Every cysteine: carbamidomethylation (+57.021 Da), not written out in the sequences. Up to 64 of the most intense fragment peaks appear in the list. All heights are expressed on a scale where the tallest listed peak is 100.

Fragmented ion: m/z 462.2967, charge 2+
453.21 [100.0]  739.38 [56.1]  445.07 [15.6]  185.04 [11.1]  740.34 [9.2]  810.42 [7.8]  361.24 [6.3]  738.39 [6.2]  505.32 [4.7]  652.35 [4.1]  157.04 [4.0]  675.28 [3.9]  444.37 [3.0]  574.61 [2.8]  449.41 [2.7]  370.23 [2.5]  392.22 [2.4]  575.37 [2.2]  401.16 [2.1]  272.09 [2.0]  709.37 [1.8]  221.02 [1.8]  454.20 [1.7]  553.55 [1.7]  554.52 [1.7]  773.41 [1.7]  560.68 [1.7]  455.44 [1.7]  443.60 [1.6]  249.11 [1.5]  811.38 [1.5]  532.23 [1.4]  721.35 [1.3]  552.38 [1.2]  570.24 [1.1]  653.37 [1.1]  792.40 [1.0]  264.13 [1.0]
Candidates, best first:
1) IASFLQLK(+4), 99%
PTMs: a SILAC label on K8 | Calculated mass: 922.5790 Da | Intensity explained: 79% | Protein match: Probable helicase with zinc finger domain (HELZ, P42694) | Protein positions: 64-71 | Protein's organism: Homo sapiens | Precursor neutral mass: 922.579 Da
Labelled peaks: 264.13 -> y2, 392.22 -> y3, 505.32 -> y4, 652.35 -> y5, 739.38 -> y6, 370.23 -> y6++, 810.42 -> y7, 185.04 -> b2, 532.23 -> b5, 773.41 -> b7, 361.24 -> y6-H2O++, 401.16 -> b4-H2O, 157.04 -> a2, 453.21 -> precursor-H2O++, 653.37 -> y5 M+1, 740.34 -> y6 M+1, 811.38 -> y7 M+1

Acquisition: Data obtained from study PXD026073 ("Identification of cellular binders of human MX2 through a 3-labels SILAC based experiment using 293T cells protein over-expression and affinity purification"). Species: Homo sapiens. Sample conditions: strain: 293T; material: cell lysate; extract: streptavidin affinity purification. Cleaved with trypsin. The spectra were recorded on LTQ Orbitrap Velos. Fragments were measured at unit resolution, so match them within 0.5 m/z.